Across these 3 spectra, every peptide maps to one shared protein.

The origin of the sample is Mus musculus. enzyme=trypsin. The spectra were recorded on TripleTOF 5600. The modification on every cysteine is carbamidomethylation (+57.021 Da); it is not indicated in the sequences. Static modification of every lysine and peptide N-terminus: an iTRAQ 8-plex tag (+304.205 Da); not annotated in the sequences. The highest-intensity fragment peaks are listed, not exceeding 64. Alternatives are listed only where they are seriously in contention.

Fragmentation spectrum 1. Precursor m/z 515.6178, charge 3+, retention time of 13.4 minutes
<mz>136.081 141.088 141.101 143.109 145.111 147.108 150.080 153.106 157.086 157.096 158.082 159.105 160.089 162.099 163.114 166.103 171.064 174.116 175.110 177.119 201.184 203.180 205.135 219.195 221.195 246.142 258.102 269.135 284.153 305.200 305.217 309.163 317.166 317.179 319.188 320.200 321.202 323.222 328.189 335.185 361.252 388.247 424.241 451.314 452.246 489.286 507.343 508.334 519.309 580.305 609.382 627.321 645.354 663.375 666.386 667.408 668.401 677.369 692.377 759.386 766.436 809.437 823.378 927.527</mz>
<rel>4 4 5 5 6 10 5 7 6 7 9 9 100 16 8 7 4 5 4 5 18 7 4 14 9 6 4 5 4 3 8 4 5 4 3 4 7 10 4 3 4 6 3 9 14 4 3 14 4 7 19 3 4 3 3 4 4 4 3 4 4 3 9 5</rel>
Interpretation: M(ox)QENITGK [0.99]
Fragment annotation: y3 2+ at 305.20, a1 at 424.24, y1 at 451.31, b1 at 452.25, y2 at 508.33, b2 at 580.31, y3 at 609.38, b4-CH4SO at 759.39, b4 at 823.38

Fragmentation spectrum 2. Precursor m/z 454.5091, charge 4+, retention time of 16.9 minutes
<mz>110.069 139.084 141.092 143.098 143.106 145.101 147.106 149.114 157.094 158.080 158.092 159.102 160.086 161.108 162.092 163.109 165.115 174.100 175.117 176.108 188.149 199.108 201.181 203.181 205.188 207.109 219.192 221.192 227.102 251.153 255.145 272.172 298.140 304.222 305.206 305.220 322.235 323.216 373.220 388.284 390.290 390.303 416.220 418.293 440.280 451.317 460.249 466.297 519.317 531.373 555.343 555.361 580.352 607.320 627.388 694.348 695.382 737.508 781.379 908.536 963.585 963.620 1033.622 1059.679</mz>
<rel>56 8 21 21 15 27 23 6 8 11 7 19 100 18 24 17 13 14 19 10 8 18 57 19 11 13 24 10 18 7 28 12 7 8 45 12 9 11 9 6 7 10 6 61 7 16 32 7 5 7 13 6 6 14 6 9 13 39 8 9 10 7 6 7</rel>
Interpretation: KPEASSFSTPR [0.99]
Fragment annotation: y1-NH3 at 158.09, y1 at 175.12, y2-NH3 at 255.15, y2 at 272.17, y3 at 373.22, y4 at 460.25, y5 at 607.32, y6 at 694.35, b1 at 737.51, y7 at 781.38, b3 at 963.62

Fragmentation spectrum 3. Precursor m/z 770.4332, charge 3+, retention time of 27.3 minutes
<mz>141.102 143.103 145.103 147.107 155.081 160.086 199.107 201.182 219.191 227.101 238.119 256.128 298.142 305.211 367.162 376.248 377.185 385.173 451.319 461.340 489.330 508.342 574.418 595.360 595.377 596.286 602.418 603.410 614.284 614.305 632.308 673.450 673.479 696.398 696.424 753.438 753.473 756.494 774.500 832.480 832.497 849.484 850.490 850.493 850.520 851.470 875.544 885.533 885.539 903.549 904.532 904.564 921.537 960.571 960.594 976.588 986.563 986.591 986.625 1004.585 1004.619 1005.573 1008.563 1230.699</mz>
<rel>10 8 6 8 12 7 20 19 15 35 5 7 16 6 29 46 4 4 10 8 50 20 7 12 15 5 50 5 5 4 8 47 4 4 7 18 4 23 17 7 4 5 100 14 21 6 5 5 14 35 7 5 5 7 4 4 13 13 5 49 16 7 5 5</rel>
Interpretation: ALLATETPEASAPGTSGK [0.99]
Fragment annotation: PG internal at 155.08, TP internal at 199.11, PE internal at 227.10, SAP-H2O internal at 238.12, SAP internal at 256.13, PEA internal at 298.14, whole tag at 305.21, b1 at 376.25, PEAS internal at 385.17, y1 at 451.32, a2 at 461.34, b2 at 489.33, y2 at 508.34, a3 at 574.42, y3 at 595.38, b3 at 602.42, b4 at 673.45, y4 at 696.42, y5 at 753.44, b5-H2O at 756.49, b5 at 774.50, y6-H2O at 832.48, y6 at 850.49, b6-H2O at 885.53, b6 at 903.55, y7 at 921.54, b7-H2O at 986.59, b7 at 1004.59, y8 at 1008.56, b9 at 1230.70

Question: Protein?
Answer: Ribosomal L1 domain-containing protein 1 (Rsl1d1, Q8BVY0).

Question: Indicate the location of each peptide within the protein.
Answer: MQENITGK (368-375), ALLATETPEASAPGTSGK (393-410), KPEASSFSTPR (421-431).

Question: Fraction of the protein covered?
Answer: They cover 37 of 452 residues (8%).